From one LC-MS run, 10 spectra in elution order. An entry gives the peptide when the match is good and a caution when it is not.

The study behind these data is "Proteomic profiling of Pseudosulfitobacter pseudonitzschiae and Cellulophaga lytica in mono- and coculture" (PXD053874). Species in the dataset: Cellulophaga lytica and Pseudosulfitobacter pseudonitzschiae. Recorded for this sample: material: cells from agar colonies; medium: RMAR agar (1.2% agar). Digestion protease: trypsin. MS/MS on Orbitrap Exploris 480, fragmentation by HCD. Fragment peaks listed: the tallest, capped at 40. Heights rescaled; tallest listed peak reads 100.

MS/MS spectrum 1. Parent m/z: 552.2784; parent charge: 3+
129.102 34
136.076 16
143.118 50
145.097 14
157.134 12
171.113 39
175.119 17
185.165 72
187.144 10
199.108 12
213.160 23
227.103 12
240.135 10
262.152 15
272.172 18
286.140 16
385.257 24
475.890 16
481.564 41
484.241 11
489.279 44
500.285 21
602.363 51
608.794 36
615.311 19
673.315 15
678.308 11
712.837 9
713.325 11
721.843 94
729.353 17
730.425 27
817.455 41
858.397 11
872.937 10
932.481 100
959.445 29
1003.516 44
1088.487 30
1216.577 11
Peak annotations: 175.119 is y1, 185.165 is a2, 199.108 is int. PE-CO, 213.160 is b2, 227.103 is int. PE, 272.172 is y2, 385.257 is y3, 481.564 is y12+++, 484.241 is int. PEKE, 500.285 is y4, 608.794 is y10++, 615.311 is y5, 673.315 is y11++, 712.837 is y12-H2O++, 713.325 is y12-NH3++, 721.843 is y12++, 729.353 is y6, 858.397 is y7, 959.445 is y8, 1088.487 is y9, 1216.577 is y10
Best candidate: VLPEKETENDDLPR
Certainty: 0.90

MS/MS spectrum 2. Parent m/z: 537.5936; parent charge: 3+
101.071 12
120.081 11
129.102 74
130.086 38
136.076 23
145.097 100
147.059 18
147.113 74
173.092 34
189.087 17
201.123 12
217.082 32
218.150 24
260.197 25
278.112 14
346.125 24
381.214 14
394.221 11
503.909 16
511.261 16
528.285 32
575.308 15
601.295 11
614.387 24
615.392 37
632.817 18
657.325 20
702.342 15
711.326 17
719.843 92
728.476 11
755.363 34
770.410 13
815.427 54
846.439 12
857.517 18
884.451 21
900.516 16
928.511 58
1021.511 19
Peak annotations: 120.081 is imm F, 129.102 is y1-H2O, 130.086 is y1-NH3, 136.076 is imm Y, 145.097 is a2, 147.113 is y1, 173.092 is b2, 201.123 is y2-NH3, 218.150 is y2, 381.214 is y3, 503.909 is y12+++, 511.261 is y8++, 528.285 is y4, 575.308 is y9++, 632.817 is y10++, 657.325 is y5, 711.326 is y11-NH3++, 719.843 is y11++, 755.363 is y12++, 770.410 is y6, 884.451 is y7, 1021.511 is y8
Best candidate: TAC[+71.0371]DKHNLEFYAK
Certainty: 0.90
Likely also present: LSERDTLLK, charge 2, m/z 537.81; its peaks: 260.197 is y2, 601.295 is b5, 702.342 is b6, 815.427 is b7, 928.511 is b8

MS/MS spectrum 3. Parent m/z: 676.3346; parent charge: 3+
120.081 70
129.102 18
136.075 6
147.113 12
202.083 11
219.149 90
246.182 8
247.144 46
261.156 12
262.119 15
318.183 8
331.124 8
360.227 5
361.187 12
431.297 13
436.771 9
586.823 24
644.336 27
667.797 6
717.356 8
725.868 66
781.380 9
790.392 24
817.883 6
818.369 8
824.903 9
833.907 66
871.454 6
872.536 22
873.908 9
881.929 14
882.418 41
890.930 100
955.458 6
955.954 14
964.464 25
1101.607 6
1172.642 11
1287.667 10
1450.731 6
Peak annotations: 120.081 is imm F, 129.102 is y1-H2O, 136.075 is imm Y, 147.113 is y1, 202.083 is int. NS, 219.149 is a2, 246.182 is y2, 247.144 is b2, 262.119 is int. FN, 331.124 is int. NSE, 361.187 is b3, 431.297 is y4, 436.771 is y8++, 586.823 is y11++, 644.336 is y12++, 717.356 is y13-NH3++, 725.868 is y13++, 781.380 is y14-H2O++, 790.392 is y14++, 824.903 is y15-H2O++, 833.907 is y15++, 872.536 is y8, 881.929 is y16-H2O++, 890.930 is y16++, 955.458 is y17-H2O++, 955.954 is y17-NH3++, 964.464 is y17++, 1101.607 is y10, 1172.642 is y11, 1287.667 is y12, 1450.731 is y13
Best candidate: VFNSEYDANDGIRDGKVK
Certainty: 0.99

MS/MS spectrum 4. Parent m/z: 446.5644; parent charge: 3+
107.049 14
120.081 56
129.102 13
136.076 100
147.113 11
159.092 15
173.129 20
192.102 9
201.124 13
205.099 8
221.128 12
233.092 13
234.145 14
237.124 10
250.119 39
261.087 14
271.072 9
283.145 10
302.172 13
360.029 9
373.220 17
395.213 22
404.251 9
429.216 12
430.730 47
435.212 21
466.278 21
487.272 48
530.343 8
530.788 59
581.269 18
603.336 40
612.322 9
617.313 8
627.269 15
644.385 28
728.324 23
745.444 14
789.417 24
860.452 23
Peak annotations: 129.102 is y1-H2O, 136.076 is imm Y, 147.113 is y1, 159.092 is imm W, 173.129 is int. SL-CO, 201.124 is int. SL, 250.119 is a2, 261.087 is b2-NH3, 302.172 is y4++, 395.213 is y5++, 430.730 is y6++, 466.278 is y3, 487.272 is y7++, 530.788 is y8++, 603.336 is y4, 612.322 is y9++, 789.417 is y5, 860.452 is y6
Best candidate: NYSLAWHYRK
Certainty: 0.99

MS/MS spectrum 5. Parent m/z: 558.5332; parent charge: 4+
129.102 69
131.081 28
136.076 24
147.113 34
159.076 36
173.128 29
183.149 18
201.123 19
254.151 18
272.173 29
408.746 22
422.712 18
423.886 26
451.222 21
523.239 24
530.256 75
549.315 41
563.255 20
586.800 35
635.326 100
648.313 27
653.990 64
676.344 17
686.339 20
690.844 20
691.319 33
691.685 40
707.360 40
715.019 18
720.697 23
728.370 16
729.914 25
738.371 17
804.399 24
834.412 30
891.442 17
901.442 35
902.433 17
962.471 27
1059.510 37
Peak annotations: 129.102 is y1-H2O, 131.081 is a2, 136.076 is imm Y, 147.113 is y1, 159.076 is b2, 201.123 is y2-NH3, 254.151 is b3-H2O, 422.712 is y7++, 423.886 is y12+++, 451.222 is y8++, 523.239 is y4, 563.255 is int. YRQD, 586.800 is b10++, 635.326 is y12++, 653.990 is y17+++, 690.844 is y13-NH3++, 691.685 is y18+++, 707.360 is y6, 720.697 is y19+++, 834.412 is b7, 901.442 is y8, 962.471 is b8, 1059.510 is b9
Best candidate: ASIYRQDQPLGTGHAIMC[+71.0371]AK
Certainty: 0.90

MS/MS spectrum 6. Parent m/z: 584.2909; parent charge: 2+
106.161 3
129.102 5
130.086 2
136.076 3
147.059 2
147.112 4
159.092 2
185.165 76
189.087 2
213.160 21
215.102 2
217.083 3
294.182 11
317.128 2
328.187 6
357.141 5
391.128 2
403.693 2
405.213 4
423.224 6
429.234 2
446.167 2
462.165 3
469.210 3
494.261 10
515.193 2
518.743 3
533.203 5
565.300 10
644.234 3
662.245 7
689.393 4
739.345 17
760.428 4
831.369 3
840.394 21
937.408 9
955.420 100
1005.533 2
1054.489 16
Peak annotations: 129.102 is y1-H2O, 130.086 is y1-NH3, 147.112 is y1, 185.165 is a2, 189.087 is int. DT-CO, 213.160 is b2, 215.102 is int. VD, 217.083 is int. DT, 294.182 is y2, 317.128 is int. C[+71.0371]AA, 328.187 is b3, 391.128 is int. DTC[+71.0371], 405.213 is y3-H2O, 423.224 is y3, 429.234 is b4, 462.165 is int. DTC[+71.0371]A, 469.210 is y8-H2O++, 494.261 is y4, 518.743 is y9-H2O++, 565.300 is y5, 739.345 is y6, 840.394 is y7, 937.408 is y8-H2O, 955.420 is y8, 1054.489 is y9
Best candidate: LVDTC[+71.0371]AAEFK
Certainty: 0.90

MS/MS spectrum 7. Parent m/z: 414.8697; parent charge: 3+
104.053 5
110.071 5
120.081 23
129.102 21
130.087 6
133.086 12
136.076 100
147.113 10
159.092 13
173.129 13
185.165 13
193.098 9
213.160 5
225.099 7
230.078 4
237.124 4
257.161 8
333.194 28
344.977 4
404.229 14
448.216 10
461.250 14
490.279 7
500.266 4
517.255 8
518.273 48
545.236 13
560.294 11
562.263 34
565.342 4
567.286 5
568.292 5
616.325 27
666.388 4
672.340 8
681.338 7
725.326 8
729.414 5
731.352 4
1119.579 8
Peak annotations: 120.081 is b3-H2O++, 129.102 is y1-H2O, 130.087 is y1-NH3, 136.076 is imm Y, 147.113 is y1, 159.092 is imm W, 230.078 is int. ND, 257.161 is b3, 333.194 is y2, 404.229 is b4, 448.216 is y3, 461.250 is b5, 490.279 is a6, 500.266 is b6-H2O, 518.273 is b6, 545.236 is y4-NH3, 562.263 is y4, 681.338 is b7, 725.326 is y5
Best candidate: KGAFGGYNDWK
Certainty: 0.99

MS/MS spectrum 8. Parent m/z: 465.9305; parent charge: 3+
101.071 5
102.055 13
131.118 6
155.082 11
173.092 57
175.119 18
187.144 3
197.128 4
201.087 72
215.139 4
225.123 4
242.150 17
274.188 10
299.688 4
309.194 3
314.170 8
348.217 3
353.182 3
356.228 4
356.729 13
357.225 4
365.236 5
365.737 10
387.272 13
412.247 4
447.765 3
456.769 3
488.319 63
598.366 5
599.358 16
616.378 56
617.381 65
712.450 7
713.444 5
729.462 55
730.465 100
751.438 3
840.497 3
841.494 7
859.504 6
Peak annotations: 102.055 is imm E, 187.144 is a2, 197.128 is b2-H2O, 215.139 is b2, 751.438 is y6
Best candidate: ITDTTIAYLKEK
Certainty: 0.60
Likely also present: AELQTLVR, charge 2, m/z 465.28; its peaks: 175.119 is y1, 201.087 is b2, 274.188 is y2, 314.170 is b3, 387.272 is y3, 488.319 is y4, 616.378 is y5, 729.462 is y6

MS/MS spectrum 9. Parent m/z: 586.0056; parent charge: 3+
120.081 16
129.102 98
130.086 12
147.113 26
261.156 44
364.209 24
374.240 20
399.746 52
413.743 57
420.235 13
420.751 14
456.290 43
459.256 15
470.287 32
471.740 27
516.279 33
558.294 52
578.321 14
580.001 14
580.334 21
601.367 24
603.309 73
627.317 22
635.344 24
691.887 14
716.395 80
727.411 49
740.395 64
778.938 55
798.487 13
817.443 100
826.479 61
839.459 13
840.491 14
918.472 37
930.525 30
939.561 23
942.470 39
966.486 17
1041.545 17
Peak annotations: 129.102 is y1-H2O, 130.086 is y1-NH3, 147.113 is y1, 261.156 is y2, 364.209 is b6++, 374.240 is y3, 413.743 is b7++, 470.287 is b8++, 578.321 is b10++, 580.001 is p-H2O+++, 580.334 is p-NH3+++, 601.367 is y5, 635.344 is b11++, 691.887 is b12++, 716.395 is y6, 727.411 is b6, 778.938 is y13++, 798.487 is a7, 817.443 is y7, 826.479 is b7, 930.525 is y8, 939.561 is b8
Best candidate: AKERLEVLTDNLLNK
Certainty: 0.99

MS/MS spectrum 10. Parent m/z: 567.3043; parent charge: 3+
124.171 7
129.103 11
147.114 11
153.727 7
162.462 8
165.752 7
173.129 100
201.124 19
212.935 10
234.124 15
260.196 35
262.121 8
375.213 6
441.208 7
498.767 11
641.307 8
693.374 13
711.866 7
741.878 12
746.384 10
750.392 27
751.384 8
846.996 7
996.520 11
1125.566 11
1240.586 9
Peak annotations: 129.103 is y1-H2O, 147.114 is y1, 173.129 is a2, 201.124 is b2, 260.196 is y2, 498.767 is y8++, 693.374 is y11++, 741.878 is y12-NH3++, 746.384 is y6, 750.392 is y12++, 996.520 is y8, 1125.566 is y9
Best candidate: SLNFIEHIIEEDLK
Certainty: 0.99